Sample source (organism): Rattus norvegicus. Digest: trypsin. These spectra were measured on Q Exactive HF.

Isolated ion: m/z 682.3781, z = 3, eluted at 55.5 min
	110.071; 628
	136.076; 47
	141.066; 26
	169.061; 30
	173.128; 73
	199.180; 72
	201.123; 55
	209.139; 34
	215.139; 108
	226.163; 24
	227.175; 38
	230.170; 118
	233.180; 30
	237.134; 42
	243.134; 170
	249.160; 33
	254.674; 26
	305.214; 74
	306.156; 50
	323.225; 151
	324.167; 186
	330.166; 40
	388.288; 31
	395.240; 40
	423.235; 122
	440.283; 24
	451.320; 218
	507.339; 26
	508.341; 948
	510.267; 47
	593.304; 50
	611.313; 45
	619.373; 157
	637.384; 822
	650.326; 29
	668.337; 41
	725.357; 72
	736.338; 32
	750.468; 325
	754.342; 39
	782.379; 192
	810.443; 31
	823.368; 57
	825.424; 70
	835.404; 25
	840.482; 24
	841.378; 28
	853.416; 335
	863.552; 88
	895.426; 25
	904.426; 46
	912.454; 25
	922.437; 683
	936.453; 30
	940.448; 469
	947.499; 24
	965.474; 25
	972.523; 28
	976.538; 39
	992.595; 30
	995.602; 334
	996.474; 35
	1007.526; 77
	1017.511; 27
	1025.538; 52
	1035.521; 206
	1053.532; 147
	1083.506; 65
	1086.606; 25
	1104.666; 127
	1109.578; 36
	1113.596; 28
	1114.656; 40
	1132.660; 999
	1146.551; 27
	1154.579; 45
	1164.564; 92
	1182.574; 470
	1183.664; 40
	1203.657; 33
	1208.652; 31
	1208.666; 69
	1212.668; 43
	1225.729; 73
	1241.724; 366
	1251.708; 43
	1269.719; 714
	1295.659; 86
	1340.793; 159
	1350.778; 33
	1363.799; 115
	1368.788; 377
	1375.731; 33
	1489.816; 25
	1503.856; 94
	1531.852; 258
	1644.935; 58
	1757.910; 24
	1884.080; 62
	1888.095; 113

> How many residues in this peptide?
Residue count: 18.

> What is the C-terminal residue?
Lysine (K)

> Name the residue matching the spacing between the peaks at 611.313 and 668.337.
The gap comes to 57.024. The residue that fits is glycine (G), residue mass 57.021.

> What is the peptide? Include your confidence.
VSHVSTGGGASLELLEGK(+304.21)
How sure: 0.99

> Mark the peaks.
110.071 immonium H | 173.128 internal SL-28 | 199.180 internal LL-28 | 201.123 internal SL | 209.139 internal HV-28 | 215.139 internal LE-28 | 226.163 y1^2+ | 227.175 internal LL | 237.134 internal HV | 243.134 internal LE | 254.674 y2^2+ | 305.214 tag ion | 324.167 b3 | 330.166 internal SLE | 395.240 a4 | 423.235 b4 | 451.320 y1 | 508.341 y2 | 510.267 b5 | 593.304 b6-18 | 611.313 b6 | 619.373 y3-18 | 637.384 y3 | 650.326 b7-18 | 668.337 b7 | 725.357 b8 | 750.468 y4 | 782.379 b9 | 825.424 a10 | 835.404 b10-18 | 853.416 b10 | 863.552 y5 | 912.454 a11 | 922.437 b11-18 | 940.448 b11 | 992.595 y6 | 1025.538 a12 | 1035.521 b12-18 | 1053.532 b12 | 1154.579 a13 | 1164.564 b13-18 | 1182.574 b13 | 1295.659 b14

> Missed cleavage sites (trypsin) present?
Missed sites: 0.

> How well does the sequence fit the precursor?
m/z calculated: 682.3781. Resulting error: 0.0 ppm.

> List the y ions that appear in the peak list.
y1, y2, y3, y4, y5 and y6.

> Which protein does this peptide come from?
Phosphoglycerate kinase 1 (Pgk1, P16617), residues 389 to 406; it is shared, with other genes numbering 1.